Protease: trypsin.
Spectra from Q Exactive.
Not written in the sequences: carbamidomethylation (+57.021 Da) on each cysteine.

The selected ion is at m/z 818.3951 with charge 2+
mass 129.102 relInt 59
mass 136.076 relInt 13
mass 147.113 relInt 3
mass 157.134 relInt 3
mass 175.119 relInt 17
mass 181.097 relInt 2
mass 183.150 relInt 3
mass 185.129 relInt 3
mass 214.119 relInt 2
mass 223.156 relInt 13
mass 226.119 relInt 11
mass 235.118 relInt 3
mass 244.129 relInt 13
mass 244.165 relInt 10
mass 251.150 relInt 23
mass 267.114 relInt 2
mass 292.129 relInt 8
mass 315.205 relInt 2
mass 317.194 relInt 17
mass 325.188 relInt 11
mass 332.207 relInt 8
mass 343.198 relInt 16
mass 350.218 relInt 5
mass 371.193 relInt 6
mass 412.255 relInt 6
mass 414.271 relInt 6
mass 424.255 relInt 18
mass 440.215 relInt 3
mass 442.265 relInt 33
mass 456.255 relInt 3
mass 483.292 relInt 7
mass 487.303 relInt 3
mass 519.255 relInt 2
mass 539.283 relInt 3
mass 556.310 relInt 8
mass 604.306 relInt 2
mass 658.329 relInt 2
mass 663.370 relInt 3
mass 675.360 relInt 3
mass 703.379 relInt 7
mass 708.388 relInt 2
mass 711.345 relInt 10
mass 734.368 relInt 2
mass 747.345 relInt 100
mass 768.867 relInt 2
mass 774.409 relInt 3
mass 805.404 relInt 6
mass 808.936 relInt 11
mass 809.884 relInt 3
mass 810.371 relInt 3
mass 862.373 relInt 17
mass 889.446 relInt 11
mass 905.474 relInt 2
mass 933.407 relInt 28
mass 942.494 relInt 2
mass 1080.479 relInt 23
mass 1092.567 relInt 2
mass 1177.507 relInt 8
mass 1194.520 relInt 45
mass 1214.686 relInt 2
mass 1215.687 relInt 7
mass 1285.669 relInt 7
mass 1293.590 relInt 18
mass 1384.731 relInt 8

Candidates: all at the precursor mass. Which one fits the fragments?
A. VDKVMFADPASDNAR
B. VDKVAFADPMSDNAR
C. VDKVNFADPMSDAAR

C

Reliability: 0.99
Peaks accounted for:
| m/z | ion |
|---|---|
| 175.119 | y1 |
| 214.119 | int. VN |
| 244.129 | int. DK |
| 315.205 | a3 |
| 317.194 | y3 |
| 325.188 | b3-H2O |
| 343.198 | b3 |
| 414.271 | a4 |
| 424.255 | b4-H2O |
| 442.265 | b4 |
| 519.255 | y5 |
| 539.283 | b5-NH3 |
| 556.310 | b5 |
| 703.379 | b6 |
| 711.345 | y13++ |
| 747.345 | y7 |
| 768.867 | y14++ |
| 774.409 | b7 |
| 809.884 | p-NH3++ |
| 862.373 | y8 |
| 889.446 | b8 |
| 933.407 | y9 |
| 1080.479 | y10 |
| 1194.520 | y11 |
| 1293.590 | y12 |